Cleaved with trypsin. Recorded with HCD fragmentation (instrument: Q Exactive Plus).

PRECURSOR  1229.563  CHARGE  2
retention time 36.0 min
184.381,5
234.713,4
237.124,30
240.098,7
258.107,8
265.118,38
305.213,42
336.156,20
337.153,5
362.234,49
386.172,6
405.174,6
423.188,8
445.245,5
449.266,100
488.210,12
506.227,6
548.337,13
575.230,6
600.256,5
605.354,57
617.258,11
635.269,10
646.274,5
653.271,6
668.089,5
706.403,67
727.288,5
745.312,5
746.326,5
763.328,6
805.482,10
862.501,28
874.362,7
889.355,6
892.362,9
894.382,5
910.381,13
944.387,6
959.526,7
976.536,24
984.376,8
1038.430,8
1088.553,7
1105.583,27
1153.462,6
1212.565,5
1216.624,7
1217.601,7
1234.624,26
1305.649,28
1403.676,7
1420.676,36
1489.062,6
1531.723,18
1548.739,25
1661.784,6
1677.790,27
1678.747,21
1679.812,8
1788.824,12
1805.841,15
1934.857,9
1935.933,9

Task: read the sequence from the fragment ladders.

Taking the precursor at m/z 1229.563 with its charge of 2+, we get a neutral mass of 2457.111 Da.

Beginning at water plus a proton (19.018), read the y ions from the C-terminus:
y ion 305.213: +286.195 = unidentified residues
y ion 362.234: +57.021 = G
y ion 449.266: +87.032 = S
y ion 548.337: +99.071 = V
y ion 605.354: +57.017 = G
y ion 706.403: +101.049 = T
y ion 805.482: +99.079 = V
y ion 862.501: +57.019 = G
y ion 976.536: +114.035 = N
y ion 1105.583: +129.047 = E
y ion 1234.624: +129.041 = E
y ion 1305.649: +71.025 = A
y ion 1420.676: +115.027 = D
y ion 1548.739: +128.063 = Q
y ion 1677.790: +129.051 = E
y ion 1805.841: +128.051 = Q
From the last y ion to the whole peptide (MH+): 652.28 = unidentified residues

Take a proton (1.007) as the start and read the b series from the N-terminus:
b2 265.118: +264.111 = a mass that would fit T + Y
b3 336.156: +71.038 = A
b4 423.188: +87.032 = S
b6 653.271: +230.083 = a mass that would fit E + T
b8 910.381: +257.110 = a mass that would fit A + W, or E + Q
b9 1038.430: +128.049 = Q
b10 1153.462: +115.032 = D

These steps get as far as [gap 264.111]AS[gap 230.083]QEQDAEENGVTGVSG[gap 286.195], leaving the gaps open.

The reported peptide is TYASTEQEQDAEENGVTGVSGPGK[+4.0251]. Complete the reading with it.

The gap of 264.111 is TY, calculated 264.111.
The gap of 230.083 is TE, calculated 230.090.
The gap of 286.195 is PGK[+4.0251], calculated 286.194.
Its calculated mass is 2457.108 Da, and the precursor gives 2457.111.

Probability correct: 99%
Explained peaks:
* 237.12 = a2
* 240.10 = internal-EQ-H2O
* 258.11 = internal-EQ
* 265.12 = b2
* 305.21 = y3
* 336.16 = b3
* 362.23 = y4
* 405.17 = b4-H2O
* 423.19 = b4
* 449.27 = y5
* 506.23 = b5-H2O
* 548.34 = y6
* 605.35 = y7
* 635.27 = b6-H2O
* 653.27 = b6
* 706.40 = y8
* 763.33 = b7-H2O
* 805.48 = y9
* 862.50 = y10
* 892.36 = b8-H2O
* 910.38 = b8
* 959.53 = y11-NH3
* 976.54 = y11
* 1038.43 = b9
* 1088.55 = y12-NH3
* 1105.58 = y12
* 1153.46 = b10
* 1216.62 = y13-H2O
* 1217.60 = y13-NH3
* 1234.62 = y13
* 1305.65 = y14
* 1403.68 = y15-NH3
* 1420.68 = y15
* 1531.72 = y16-NH3
* 1548.74 = y16
* 1677.79 = y17
* 1788.82 = y18-NH3
* 1805.84 = y18
* 1934.86 = y19